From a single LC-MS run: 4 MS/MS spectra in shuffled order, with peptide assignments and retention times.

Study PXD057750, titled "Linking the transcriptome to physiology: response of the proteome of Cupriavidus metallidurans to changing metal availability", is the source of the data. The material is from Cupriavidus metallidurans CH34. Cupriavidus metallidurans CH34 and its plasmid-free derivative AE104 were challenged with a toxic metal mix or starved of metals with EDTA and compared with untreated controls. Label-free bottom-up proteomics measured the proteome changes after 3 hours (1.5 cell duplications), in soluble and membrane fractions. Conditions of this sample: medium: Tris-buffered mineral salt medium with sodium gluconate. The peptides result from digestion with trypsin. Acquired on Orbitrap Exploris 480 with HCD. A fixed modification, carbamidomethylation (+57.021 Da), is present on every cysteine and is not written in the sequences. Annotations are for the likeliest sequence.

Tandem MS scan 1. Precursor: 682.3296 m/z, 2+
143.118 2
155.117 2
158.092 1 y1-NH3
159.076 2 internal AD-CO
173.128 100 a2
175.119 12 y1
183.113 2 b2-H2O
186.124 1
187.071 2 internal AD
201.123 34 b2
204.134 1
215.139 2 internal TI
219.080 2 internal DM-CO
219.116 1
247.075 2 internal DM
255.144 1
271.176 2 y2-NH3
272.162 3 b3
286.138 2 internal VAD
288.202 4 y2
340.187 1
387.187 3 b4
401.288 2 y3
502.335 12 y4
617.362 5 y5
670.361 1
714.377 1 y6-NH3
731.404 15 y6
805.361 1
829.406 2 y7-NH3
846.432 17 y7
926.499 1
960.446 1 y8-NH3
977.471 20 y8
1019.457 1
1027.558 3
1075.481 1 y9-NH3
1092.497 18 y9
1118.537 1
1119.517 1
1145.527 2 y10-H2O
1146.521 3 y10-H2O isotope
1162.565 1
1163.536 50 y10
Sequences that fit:
1) TVADMN[Deamidated]NDTILR: confident, 98%
Elution time: 63.4 minutes

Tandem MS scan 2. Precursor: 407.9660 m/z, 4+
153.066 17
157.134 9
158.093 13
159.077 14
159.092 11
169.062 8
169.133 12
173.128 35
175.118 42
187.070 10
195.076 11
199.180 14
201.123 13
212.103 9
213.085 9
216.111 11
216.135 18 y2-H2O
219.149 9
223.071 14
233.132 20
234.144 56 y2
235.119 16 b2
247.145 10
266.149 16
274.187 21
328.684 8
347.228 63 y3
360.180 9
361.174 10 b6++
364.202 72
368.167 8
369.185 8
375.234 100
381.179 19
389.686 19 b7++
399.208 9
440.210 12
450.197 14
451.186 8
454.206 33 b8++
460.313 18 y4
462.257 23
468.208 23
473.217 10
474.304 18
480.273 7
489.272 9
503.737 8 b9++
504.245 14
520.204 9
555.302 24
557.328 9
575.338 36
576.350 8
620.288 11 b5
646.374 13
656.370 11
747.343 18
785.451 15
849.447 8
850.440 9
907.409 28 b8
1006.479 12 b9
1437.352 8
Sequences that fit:
1) PHTHFTGEVYILSK: confident, 99%
Elution time: 60.1 minutes

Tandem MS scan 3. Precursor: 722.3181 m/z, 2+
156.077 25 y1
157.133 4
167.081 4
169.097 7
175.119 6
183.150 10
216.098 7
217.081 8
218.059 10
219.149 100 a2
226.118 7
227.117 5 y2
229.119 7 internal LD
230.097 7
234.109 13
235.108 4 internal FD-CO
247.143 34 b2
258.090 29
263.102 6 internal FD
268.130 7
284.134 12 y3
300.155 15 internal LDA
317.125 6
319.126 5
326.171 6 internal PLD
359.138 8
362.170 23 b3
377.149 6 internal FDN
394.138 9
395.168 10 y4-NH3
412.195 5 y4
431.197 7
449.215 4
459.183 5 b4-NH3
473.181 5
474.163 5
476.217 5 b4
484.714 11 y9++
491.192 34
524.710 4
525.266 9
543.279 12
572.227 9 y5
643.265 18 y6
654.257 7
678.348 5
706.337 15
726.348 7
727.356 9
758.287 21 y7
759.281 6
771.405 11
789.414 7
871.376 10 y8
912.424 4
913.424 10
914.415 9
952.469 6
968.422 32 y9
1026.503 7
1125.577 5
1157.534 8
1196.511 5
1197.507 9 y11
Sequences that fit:
1) VFDNPLDACQGAH: confident, 99%
Elution time: 67.9 minutes

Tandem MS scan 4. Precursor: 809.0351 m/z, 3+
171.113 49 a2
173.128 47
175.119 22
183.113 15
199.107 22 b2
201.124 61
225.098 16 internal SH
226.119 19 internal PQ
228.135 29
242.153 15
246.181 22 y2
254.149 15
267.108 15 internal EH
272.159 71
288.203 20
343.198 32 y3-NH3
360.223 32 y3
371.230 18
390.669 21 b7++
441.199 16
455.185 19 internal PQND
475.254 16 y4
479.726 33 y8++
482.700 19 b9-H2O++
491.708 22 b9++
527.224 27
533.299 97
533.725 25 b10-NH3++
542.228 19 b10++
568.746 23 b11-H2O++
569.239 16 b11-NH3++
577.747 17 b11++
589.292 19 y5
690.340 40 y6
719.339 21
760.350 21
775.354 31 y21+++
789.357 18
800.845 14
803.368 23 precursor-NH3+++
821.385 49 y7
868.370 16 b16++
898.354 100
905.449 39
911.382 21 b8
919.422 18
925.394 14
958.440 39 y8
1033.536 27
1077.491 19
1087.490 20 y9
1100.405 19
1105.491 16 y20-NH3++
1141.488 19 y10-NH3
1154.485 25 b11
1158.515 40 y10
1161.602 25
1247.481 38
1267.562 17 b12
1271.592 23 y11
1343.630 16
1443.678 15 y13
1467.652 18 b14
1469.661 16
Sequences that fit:
1) TPQNDSHMATAIAEHMTNN[Deamidated]NVK: fairly confident, 90%
2) TPQNDSHMATAIAEHMTNNN[Deamidated]VK: doubtful, 5%
The site of the modification is ambiguous.
Elution time: 58.4 minutes